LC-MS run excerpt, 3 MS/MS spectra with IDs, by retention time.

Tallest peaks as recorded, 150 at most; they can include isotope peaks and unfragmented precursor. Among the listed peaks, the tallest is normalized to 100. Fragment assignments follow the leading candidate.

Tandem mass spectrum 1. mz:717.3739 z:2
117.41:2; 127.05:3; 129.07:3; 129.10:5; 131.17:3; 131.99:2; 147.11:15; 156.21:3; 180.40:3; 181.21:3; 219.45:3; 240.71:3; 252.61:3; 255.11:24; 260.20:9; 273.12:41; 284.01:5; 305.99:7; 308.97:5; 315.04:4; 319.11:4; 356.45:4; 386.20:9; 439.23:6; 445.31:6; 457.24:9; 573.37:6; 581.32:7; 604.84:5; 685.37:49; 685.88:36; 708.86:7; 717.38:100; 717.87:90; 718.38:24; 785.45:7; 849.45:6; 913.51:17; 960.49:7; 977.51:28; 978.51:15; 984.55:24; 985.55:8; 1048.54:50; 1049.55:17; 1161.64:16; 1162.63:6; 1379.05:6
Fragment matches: y1 +K at 147.11 | y2 +I at 260.20 | y4 +GK at 445.31 | y5 +Q at 573.37 | y7 +EM(ox) at 849.45 | y8 +Q at 977.51 | y9 +A at 1048.54 | y10 +L at 1161.64 | y10(2+) at 581.32 | b3 +GSQ at 273.12 | b4 +L at 386.20 | b5 +A at 457.24 | y1-H2O at 129.10 | y7-CH4SO at 785.45 | y8-CH4SO at 913.51 | y8-NH3 at 960.49 | y9-CH4SO at 984.55 | b2-H2O at 127.05 | b3-H2O at 255.11 | b5-H2O at 439.23 | p-CH4SO(2+) at 685.37 | p-NH3(2+) at 708.86 | p(2+) at 717.38 | p-CH4SO(2+) 13C at 685.88 | p(2+) 13C at 717.87 | p(2+) 13C2 at 718.38 | y8 13C at 978.51 | y9-CH4SO 13C at 985.55 | y9 13C at 1049.55 | y10 13C at 1162.63
Matches: {"GSQLAQEM(ox)QGKIK": 0.99}
Bond coverage: 8 of 12
Protein: Fanconi anemia core complex-associated protein 24 (FAAP24, Q9BTP7)
Organism: Homo sapiens
Neutral mass: 1432.733 Da

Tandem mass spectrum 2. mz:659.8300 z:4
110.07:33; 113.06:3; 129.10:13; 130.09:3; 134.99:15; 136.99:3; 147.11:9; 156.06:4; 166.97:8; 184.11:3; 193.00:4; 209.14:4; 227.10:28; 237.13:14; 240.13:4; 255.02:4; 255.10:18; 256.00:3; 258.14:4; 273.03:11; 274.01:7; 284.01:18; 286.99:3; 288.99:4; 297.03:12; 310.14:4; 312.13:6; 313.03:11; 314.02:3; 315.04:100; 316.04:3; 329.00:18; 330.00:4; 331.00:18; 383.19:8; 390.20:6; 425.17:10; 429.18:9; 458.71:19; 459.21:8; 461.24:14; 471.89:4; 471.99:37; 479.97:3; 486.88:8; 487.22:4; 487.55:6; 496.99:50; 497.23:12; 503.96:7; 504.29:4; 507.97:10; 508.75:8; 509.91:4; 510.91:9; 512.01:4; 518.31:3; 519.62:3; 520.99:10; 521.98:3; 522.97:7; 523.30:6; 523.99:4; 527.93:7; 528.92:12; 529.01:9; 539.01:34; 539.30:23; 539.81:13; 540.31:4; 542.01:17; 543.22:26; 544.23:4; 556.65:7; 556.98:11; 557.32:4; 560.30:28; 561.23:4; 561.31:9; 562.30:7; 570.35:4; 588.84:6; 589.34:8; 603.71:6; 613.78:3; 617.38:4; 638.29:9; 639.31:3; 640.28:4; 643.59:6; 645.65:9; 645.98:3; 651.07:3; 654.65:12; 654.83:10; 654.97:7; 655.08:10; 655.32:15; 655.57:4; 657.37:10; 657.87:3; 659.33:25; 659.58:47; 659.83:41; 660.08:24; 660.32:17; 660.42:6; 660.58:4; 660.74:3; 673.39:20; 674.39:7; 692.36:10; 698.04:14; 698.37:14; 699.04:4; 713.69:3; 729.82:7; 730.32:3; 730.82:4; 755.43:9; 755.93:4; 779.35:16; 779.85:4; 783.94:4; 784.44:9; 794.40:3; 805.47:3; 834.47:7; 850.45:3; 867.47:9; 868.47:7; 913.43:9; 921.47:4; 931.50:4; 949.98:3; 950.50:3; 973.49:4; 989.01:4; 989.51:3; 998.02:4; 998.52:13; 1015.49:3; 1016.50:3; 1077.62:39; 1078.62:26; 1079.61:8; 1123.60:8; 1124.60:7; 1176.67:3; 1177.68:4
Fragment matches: y1 +K at 147.11 | y3 +NE at 390.20 | y4 +A at 461.24 | y5 +V at 560.30 | y6 +I at 673.39 | y8 +GH at 867.47 | y10 +PL at 1077.62 | y10(2+) at 539.30 | y11 +V at 1176.67 | y11(2+) at 588.84 | y12(2+) +H at 657.37 | y14(2+) +PV at 755.43 | y14(3+) at 503.96 | y15(2+) +G at 783.94 | y15(3+) at 522.97 | y16(2+) +T at 834.47 | y16(3+) at 556.65 | y19(2+) +PDD at 998.02 | y20(3+) +P at 698.04 | b13(3+) at 487.55 | b18(3+) at 655.32 | y1-H2O at 129.10 | y1-NH3 at 130.09 | y2-H2O at 258.14 | y8-NH3 at 850.45 | y19-H2O(2+) at 989.01 | internal PPD at 310.14 | internal PPDD at 425.17 | internal PLGHI at 518.31 | immonium H at 110.07 | y14(3+) 13C at 504.29 | y15(3+) 13C at 523.30 | y10(2+) 13C at 539.81 | y10(2+) 13C2 at 540.31 | y16(3+) 13C at 556.98 | y16(3+) 13C2 at 557.32 | y5 13C at 561.31 | y11(2+) 13C at 589.34 | y12(2+) 13C at 657.87 | y6 13C at 674.39 | y20(3+) 13C at 698.37 | y14(2+) 13C at 755.93 | y8 13C at 868.47 | y19-H2O(2+) 13C at 989.51 | y10 13C at 1078.62 | y11 13C at 1177.68
Matches: {"(ac)-MEKNPPDDTGPVHVPLGHIVANEK": 0.90}
Bond coverage: 14 of 23
Protein: Fanconi anemia core complex-associated protein 24 (FAAP24, Q9BTP7)
Organism: Homo sapiens
Neutral mass: 2635.291 Da

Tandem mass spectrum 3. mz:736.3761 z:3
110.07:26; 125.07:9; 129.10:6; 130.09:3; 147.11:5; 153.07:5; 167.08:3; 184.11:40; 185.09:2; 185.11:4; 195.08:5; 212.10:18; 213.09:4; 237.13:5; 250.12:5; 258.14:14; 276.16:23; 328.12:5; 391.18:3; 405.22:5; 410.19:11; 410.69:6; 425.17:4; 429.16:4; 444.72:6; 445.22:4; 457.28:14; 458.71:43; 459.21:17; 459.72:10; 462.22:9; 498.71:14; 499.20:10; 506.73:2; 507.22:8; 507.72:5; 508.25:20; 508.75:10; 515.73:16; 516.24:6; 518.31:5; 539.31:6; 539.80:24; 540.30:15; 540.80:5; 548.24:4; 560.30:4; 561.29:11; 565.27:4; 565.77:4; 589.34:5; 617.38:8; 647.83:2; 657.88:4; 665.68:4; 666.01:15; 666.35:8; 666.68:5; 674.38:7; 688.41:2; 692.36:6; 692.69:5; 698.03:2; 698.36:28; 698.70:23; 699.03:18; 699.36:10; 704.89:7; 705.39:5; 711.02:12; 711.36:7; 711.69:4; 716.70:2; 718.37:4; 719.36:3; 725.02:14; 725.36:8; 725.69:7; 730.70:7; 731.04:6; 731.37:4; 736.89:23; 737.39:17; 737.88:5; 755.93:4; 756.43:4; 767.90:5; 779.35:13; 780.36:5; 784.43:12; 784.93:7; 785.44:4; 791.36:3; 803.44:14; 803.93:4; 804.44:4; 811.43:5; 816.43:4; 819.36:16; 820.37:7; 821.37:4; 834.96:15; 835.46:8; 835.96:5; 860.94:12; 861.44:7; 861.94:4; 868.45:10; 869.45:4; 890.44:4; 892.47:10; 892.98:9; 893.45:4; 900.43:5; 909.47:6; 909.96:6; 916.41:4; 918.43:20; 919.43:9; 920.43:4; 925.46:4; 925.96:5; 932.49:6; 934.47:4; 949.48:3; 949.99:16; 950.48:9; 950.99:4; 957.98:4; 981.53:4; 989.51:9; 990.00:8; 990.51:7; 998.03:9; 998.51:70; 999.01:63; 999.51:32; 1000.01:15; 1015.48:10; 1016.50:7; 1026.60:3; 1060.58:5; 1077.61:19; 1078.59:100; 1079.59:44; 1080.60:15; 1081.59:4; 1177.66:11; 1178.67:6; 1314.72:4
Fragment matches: y1 +K at 147.11 | y2 +E at 276.16 | y4 +AN(deam) at 462.22 | y5 +V at 561.29 | y6 +I at 674.38 | y7 +H at 811.43 | y8 +G at 868.45 | y9 +L at 981.53 | y10 +P at 1078.59 | y10(2+) at 539.80 | y11 +V at 1177.66 | y11(2+) at 589.34 | y12 +H at 1314.72 | y14(2+) +PV at 755.93 | y15(2+) +G at 784.43 | y16(2+) +T at 834.96 | y17(2+) +D at 892.47 | y18(2+) +D at 949.99 | y19(2+) +P at 998.51 | y19(3+) at 666.01 | y20(3+) +P at 698.36 | b2 +NP at 212.10 | b10(2+) at 515.73 | b11(2+) +V at 565.27 | y1-H2O at 129.10 | y1-NH3 at 130.09 | y2-H2O at 258.14 | y10-H2O at 1060.58 | y19-H2O(2+) at 989.51 | y19-NH3(2+) at 990.00 | b2-NH3 at 195.08 | b10-H2O(2+) at 506.73 | b10-NH3(2+) at 507.22 | b19-NH3(2+) at 957.98 | a2 at 184.11 | p-NH3(3+) at 730.70 | internal PD-CO at 185.09 | internal PD at 213.09 | internal VH at 237.13 | internal PDD at 328.12 | internal PLGH at 405.22 | internal PPDD at 425.17 | internal PDDT at 429.16 | internal PLGHI at 518.31 | internal PLGHIV at 617.38 | immonium H at 110.07 | a2 13C at 185.11 | b10-NH3(2+) 13C at 507.72 | b10(2+) 13C at 516.24 | y10(2+) 13C at 540.30 | y10(2+) 13C2 at 540.80 | b11(2+) 13C at 565.77 | y19(3+) 13C at 666.35 | y19(3+) 13C2 at 666.68 | y20(3+) 13C at 698.70 | y20(3+) 13C2 at 699.03 | y20(3+) 13C3 at 699.36 | p-NH3(3+) 13C at 731.04 | p-NH3(3+) 13C2 at 731.37 | y14(2+) 13C at 756.43 | y15(2+) 13C at 784.93 | y15(2+) 13C2 at 785.44 | y16(2+) 13C at 835.46 | y16(2+) 13C2 at 835.96 | y8 13C at 869.45 | y18(2+) 13C at 950.48 | y18(2+) 13C2 at 950.99 | y19-NH3(2+) 13C at 990.51 | y19(2+) 13C at 999.01 | y19(2+) 13C2 at 999.51 | y19(2+) 13C3 at 1000.01 | y10 13C at 1079.59 | y10 13C2 at 1080.60 | y10 13C3 at 1081.59 | y11 13C at 1178.67
Matches: {"NPPDDTGPVHVPLGHIVAN(deam)EK": 0.99}
Bond coverage: 18 of 20
Protein: Fanconi anemia core complex-associated protein 24 (FAAP24, Q9BTP7)
Organism: Homo sapiens
Neutral mass: 2206.106 Da

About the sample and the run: The specimen is from Homo sapiens. The sample was digested using trypsin. MS2 fragmentation method: HCD.